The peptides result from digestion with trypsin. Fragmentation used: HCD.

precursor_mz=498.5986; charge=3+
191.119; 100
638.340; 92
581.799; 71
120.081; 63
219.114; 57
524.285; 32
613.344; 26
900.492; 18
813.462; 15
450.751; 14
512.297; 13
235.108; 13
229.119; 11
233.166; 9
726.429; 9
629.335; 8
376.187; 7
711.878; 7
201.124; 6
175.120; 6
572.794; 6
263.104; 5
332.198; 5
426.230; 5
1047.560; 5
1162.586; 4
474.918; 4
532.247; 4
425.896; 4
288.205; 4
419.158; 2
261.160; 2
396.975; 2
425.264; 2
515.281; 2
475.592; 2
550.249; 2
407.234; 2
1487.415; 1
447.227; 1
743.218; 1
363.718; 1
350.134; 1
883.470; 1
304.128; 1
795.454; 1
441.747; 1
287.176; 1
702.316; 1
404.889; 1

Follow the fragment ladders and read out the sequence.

Precursor m/z 498.5986, charge 3+, neutral mass 1492.774 Da.

Series: y; read from: C-terminus; start: water plus a proton (19.018):
y1 175.120: +156.102 = R
y2 288.205: +113.085 = L/I
y3 425.264: +137.059 = H
y4 512.297: +87.033 = S
y5 613.344: +101.047 = T
y6 726.429: +113.085 = L/I
y7 813.462: +87.033 = S
y8 900.492: +87.030 = S
y9 1047.560: +147.068 = F
y10 1162.586: +115.026 = D
Taking the last y ion from MH+ leaves 331.20 = unidentified residues

From a start of one proton (1.007), the b ions read from the N-terminal end:
b2 219.114: +218.107 = a mass that would fit A + F
b3 332.198: +113.084 = L/I
b4 447.227: +115.029 = D

From these steps alone: [218.107]LDFSSLTSHLR. Leu and Ile weigh the same, so both are written L.

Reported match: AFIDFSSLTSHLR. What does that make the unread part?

Gap 218.107 -> AF (218.106)
Total: 1492.767 Da calculated, 1492.774 Da from the precursor.

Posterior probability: 99%
Peak annotations: 120.081: immonium F, 175.120: y1, 191.119: a2, 201.124: internal SL, 219.114: b2, 229.119: internal ID, 233.166: internal FI-CO, 235.108: internal FS, 261.160: internal FI, 263.104: internal DF, 288.205: y2, 332.198: b3, 350.134: internal DFS, 363.718: y6^2, 376.187: internal FID, 407.234: y7^2, 425.264: y3, 425.896: y11^3, 426.230: y11^3 isotope, 441.747: y8-H2O^2, 447.227: b4, 450.751: y8^2, 474.918: y12^3, 512.297: y4, 515.281: y9-H2O^2, 524.285: y9^2, 572.794: y10-H2O^2, 581.799: y10^2, 613.344: y5, 629.335: y11-H2O^2, 638.340: y11^2, 711.878: y12^2, 726.429: y6, 795.454: y7-H2O, 813.462: y7, 883.470: y8-NH3, 900.492: y8, 1047.560: y9, 1162.586: y10